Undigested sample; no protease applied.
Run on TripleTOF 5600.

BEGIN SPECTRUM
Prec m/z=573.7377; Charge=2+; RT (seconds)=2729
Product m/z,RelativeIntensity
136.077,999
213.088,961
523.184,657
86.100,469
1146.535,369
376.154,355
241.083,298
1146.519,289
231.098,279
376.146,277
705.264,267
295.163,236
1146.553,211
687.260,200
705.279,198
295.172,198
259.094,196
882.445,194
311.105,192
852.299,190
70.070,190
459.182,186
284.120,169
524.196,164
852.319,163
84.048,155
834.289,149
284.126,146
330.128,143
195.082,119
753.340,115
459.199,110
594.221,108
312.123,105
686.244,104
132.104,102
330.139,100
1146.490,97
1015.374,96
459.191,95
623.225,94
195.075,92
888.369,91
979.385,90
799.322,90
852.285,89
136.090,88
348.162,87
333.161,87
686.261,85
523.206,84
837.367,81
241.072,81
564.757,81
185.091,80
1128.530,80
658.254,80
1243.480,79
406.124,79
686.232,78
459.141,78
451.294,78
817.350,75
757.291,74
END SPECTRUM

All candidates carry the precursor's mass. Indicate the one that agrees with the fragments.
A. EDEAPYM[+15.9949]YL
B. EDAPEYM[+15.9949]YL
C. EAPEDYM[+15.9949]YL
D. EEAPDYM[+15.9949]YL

D, namely EEAPDYM[+15.9949]YL. The b and y ions that match come to 5 for A, 5 for B, 5 for C and 9 for D.

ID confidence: 99%
Peak assignments:
mz,ion
132.104,y1
136.077,immonium Y
231.098,a2
241.083,b2-H2O
259.094,b2
284.126,APD internal
295.163,y2
312.123,b3-H2O
330.128,b3
376.154,PDY internal
523.184,PDYM[+15.9949] internal
524.196,b5-H2O
687.260,b6-H2O
705.279,b6
799.322,y6-H2O
817.350,y6
834.289,b7-H2O
852.299,b7
888.369,y7
1015.374,b8